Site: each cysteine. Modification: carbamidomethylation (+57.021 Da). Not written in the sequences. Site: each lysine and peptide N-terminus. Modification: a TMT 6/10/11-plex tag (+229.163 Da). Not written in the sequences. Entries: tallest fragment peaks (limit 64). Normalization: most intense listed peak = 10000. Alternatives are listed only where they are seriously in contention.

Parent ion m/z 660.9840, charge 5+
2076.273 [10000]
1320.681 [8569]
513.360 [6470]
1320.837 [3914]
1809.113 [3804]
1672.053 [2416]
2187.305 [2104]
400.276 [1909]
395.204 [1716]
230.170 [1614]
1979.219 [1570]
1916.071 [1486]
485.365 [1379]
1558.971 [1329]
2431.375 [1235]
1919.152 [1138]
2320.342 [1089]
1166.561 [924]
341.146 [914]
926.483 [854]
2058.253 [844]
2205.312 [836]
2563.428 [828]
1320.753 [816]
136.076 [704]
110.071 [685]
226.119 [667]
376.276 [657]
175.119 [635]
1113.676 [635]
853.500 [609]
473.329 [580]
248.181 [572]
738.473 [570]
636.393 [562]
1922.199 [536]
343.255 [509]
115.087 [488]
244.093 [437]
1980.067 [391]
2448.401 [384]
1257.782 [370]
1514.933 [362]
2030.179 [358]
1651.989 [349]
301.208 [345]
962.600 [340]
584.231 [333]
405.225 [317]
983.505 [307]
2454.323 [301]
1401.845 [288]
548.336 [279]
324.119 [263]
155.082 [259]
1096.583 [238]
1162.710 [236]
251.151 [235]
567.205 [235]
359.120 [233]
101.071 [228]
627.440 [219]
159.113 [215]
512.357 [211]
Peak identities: 376.276 (y1); 473.329 (y2); 1558.971 (y10); 1672.053 (y11); 1809.113 (y12); 1922.199 (y13); 1979.219 (y14); 2076.273 (y15); 2205.312 (y16); 2320.342 (y17); 2448.401 (y18); 2563.428 (y19); 343.255 (b1); 400.276 (b2); 513.360 (b3); 738.473 (b5); 853.500 (b6); 1096.583 (b8); 2058.253 (y15-H2O); 2187.305 (y16-H2O); 2431.375 (y18-NH3); 2454.323 (b19-H2O); 485.365 (a3); 155.082 (internal-PG); 226.119 (internal-PQ); 244.093 (internal-QD); 251.151 (internal-LH); 341.146 (internal-PQD); 359.120 (internal-DQD); 405.225 (internal-PGLH); 584.231 (internal-PQDQD); 101.071 (imm Q); 110.071 (imm H); 230.170 (whole tag)
Peptide candidates:
#1 LGLPQDQDEPGLHLSKPTSSIRPK [99%]
Molecular formula: C138[13C]12H249N36[15N]3O43; Precursor mass error: +0.8 ppm; Explained intensity: 62%; Cleavages seen: 15 of 23; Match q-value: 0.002; Source protein: Specifically androgen-regulated gene protein (SARG, Q9BW04); Location: 354-377; Order not fixed by the main ion series: P4-Q5, S15-R22

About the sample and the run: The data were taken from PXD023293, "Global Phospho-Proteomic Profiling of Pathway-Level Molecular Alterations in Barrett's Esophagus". The sample comes from Homo sapiens. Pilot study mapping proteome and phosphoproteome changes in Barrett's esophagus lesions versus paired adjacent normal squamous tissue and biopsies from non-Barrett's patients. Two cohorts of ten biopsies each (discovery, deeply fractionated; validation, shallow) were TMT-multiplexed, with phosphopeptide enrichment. Conditions of this sample: material: esophageal biopsy; multiplexed: Barrett's esophagus, paired adjacent normal and non-Barrett's control biopsies. The proteins underwent trypsin digestion. The mass spectrometer used for acquisition was Q Exactive HF-X. Fragment m/z values are singly charged equivalents where a charge could be assigned, and as recorded otherwise.